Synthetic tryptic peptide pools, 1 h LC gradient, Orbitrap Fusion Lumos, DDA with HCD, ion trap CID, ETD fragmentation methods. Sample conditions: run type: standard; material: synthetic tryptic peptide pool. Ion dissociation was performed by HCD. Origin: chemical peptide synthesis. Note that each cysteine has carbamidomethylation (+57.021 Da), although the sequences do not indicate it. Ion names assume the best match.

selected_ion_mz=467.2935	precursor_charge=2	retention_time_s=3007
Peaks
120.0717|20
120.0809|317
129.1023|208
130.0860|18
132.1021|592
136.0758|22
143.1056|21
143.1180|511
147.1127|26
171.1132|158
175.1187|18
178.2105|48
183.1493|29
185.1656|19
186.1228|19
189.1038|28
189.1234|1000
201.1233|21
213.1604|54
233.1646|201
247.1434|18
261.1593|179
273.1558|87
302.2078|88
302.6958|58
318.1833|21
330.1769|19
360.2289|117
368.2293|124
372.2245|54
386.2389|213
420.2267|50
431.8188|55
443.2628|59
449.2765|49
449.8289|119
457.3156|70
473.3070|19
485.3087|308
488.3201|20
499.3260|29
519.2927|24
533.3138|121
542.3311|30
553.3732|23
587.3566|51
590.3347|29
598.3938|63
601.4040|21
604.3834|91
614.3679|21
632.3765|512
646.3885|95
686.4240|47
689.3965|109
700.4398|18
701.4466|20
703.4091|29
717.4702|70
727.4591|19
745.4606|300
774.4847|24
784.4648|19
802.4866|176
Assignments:
120.0809	immonium F
132.1021	y1
171.1132	y2-H2O
185.1656	int LV-CO
186.1228	int GK
189.1234	y2
213.1604	int LV
233.1646	int FL-CO
247.1434	int VF
261.1593	int FL
273.1558	b3
302.2078	y3
318.1833	int FLG
360.2289	int LVF
368.2293	b4-H2O
386.2389	b4
449.2765	y4
457.3156	a5
473.3070	int LVFL
485.3087	b5
488.3201	int KLVF
604.3834	a6
614.3679	b6-H2O
632.3765	b6
717.4702	a7
745.4606	b7
774.4847	a8
784.4648	b8-H2O
802.4866	b8
Hits:
1. SGKLVFLGL | confident
Elemental formula: C45H76N10O11 | Calculated monoisotopic mass: 932.5695 Da | Precursor error: +3.1 ppm | Cleavages seen: 6 of 8 | Termini: one end was not made by the enzyme